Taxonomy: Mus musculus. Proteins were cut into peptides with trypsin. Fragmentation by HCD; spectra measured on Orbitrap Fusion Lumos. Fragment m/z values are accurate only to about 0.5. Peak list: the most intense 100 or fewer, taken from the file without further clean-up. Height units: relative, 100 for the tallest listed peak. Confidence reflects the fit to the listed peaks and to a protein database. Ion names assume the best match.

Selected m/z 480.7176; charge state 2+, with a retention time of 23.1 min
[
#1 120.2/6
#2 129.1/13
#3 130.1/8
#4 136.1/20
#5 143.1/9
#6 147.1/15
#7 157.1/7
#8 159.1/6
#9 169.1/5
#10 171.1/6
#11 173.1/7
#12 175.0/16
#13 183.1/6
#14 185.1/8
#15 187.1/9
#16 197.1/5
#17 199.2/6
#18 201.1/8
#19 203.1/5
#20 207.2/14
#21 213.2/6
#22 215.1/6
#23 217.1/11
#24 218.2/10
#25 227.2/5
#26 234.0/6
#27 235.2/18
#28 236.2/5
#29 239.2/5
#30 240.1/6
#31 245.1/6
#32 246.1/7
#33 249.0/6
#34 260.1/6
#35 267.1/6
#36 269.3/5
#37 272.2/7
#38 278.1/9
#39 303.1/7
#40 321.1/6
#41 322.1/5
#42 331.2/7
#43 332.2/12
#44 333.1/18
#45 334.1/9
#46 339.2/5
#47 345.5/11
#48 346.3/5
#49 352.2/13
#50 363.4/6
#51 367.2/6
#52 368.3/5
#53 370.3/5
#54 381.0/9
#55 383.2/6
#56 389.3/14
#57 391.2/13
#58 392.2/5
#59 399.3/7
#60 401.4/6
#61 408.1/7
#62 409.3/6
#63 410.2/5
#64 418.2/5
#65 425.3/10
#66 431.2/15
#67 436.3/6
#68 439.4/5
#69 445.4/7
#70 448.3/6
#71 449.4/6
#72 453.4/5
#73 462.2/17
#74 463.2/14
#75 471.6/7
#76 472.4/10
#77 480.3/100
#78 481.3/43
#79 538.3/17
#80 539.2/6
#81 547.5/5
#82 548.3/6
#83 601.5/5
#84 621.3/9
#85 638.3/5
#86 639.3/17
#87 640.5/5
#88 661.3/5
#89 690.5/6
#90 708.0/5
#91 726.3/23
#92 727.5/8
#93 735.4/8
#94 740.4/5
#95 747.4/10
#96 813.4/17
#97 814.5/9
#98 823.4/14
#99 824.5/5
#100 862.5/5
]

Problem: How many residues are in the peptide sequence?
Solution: Length: 8 residues.

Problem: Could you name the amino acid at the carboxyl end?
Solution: R (arginine).

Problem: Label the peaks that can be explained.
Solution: {"175.0": "y1", "278.1": "y2", "391.2": "y3", "538.3": "y4", "639.3": "y5", "726.3": "y6", "813.4": "y7", "235.2": "b2", "322.1": "b3", "157.1": "y1-H2O", "260.1": "y2-H2O", "217.1": "b2-H2O", "207.2": "a2", "539.2": "y4 iso1", "640.5": "y5 iso1", "727.5": "y6 iso1", "814.5": "y7 iso1"}

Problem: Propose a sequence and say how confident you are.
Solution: M[+15.9949]SSTFICR [99%]

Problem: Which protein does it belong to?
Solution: Gap junction gamma-3 protein (Gjc3, Q921C1), residues 175 to 182; number of other genes with the same peptide: 1.

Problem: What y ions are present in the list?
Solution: y1, y2, y3, y4, y5, y6 and y7.

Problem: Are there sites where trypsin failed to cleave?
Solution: There are none.